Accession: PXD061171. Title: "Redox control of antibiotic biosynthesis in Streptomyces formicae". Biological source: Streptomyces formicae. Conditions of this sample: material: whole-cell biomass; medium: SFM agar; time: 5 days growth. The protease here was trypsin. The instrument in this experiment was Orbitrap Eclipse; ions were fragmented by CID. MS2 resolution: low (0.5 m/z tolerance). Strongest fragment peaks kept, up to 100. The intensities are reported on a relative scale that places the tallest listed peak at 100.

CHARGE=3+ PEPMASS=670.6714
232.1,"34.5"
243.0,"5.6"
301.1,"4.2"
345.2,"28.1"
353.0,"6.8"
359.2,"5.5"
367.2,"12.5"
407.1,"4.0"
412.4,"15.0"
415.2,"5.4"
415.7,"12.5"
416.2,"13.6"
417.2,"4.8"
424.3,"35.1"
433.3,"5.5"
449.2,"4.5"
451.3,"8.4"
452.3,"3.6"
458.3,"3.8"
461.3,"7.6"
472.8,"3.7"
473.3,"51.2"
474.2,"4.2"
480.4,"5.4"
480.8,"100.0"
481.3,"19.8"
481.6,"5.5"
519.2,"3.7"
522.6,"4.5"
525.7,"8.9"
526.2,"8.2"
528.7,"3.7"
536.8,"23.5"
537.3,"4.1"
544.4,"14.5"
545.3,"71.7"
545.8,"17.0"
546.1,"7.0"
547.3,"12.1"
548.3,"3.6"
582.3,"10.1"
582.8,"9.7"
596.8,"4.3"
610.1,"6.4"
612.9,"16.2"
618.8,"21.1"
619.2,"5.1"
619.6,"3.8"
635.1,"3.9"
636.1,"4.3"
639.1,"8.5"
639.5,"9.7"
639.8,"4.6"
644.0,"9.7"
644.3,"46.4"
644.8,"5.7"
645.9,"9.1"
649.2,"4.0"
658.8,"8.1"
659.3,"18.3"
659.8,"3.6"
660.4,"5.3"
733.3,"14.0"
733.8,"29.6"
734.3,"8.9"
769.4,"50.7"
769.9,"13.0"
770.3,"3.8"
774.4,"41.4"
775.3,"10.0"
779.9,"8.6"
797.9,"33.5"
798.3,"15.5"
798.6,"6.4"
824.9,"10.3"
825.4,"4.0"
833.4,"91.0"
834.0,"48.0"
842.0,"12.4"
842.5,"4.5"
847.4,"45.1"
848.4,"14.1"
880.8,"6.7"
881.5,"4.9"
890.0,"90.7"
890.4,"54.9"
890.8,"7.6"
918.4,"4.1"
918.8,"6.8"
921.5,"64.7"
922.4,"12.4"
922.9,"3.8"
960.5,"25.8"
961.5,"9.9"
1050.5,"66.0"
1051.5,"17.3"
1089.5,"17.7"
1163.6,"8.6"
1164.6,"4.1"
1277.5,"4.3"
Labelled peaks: {"y2": 232.1, "y3": 345.2, "y4": 416.2, "y5": 473.3, "y6": 544.4, "y7": 659.3, "y8": 774.4, "y9": 921.5, "y9^2+": 461.3, "y10": 1050.5, "y10^2+": 525.7, "y11": 1163.6, "y11^2+": 582.3, "y12": 1277.5, "y12^2+": 639.5, "b1": 433.3, "b2": 547.3, "b3": 733.3, "b4": 847.4, "b4^2+": 424.3, "b5": 960.5, "b5^2+": 480.8, "b6": 1089.5, "b6^2+": 545.3, "b7^2+": 618.8, "b9^2+": 733.8, "b10^2+": 769.4, "b11^2+": 797.9, "b12^2+": 833.4, "b13^2+": 890.0, "b14^2+": 918.4, "y4 13C": 417.2, "y5 13C": 474.2, "b2 13C": 548.3, "y8 13C": 775.3, "b4 13C": 848.4, "y9 13C": 922.4, "b5 13C": 961.5, "y10 13C": 1051.5, "y11 13C": 1164.6}
Putative peptide: (+304.21)-QNWNIEFDDAGAIGR (confidence 99%)
Elemental formula: C82[13C]7H133N23[15N]2O28 | Monoisotopic mass: 2008.9927 Da | Precursor error: -0.2 ppm | Bonds covered: 14 of 14 | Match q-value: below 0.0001 | Residues the ladder does not order: none